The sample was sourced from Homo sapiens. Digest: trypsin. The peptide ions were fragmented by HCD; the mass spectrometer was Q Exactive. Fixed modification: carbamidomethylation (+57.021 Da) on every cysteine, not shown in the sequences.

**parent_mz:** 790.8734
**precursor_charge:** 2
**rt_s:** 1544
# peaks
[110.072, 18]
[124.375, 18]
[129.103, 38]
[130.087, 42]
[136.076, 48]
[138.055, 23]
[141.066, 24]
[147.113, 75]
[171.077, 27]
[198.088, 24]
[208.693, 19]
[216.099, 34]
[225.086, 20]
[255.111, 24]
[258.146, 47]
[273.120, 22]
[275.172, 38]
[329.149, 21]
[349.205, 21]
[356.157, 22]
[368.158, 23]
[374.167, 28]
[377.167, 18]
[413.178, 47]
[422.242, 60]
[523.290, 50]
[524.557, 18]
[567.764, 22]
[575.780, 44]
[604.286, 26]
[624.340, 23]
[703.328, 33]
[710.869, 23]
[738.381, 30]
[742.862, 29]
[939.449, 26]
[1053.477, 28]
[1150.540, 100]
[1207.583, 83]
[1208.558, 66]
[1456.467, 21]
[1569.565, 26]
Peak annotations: 147.113 [y1 +K], 275.172 [y2 +Q], 422.242 [y3 +F], 523.290 [y4 +T], 624.340 [y5 +T], 738.381 [y6 +N], 939.449 [y8 +NS], 1150.540 [y10 +PN], 575.780 [y10++], 1207.583 [y11 +G], 604.286 [y11++], 273.120 [b3 +GTN], 374.167 [b4 +T], 129.103 [y1-H2O], 130.087 [y1-NH3], 258.146 [y2-NH3], 703.328 [y13-NH3++], 141.066 [b2-H2O], 255.111 [b3-H2O], 356.157 [b4-H2O], 413.178 [b5-H2O], 198.088 [internal TN-H2O], 216.099 [internal TN]
Top hit: GTNTGPNNSNTTFQK (confident, 99%)
Formula: C64H101N21O26
Precursor mass error: +6.1 ppm
Explained intensity: 66%
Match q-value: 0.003
Protein: Bcl-2-associated transcription factor 1 (BCLAF1, Q9NYF8)
Protein positions: 814-828
Observed mass: 1579.732 Da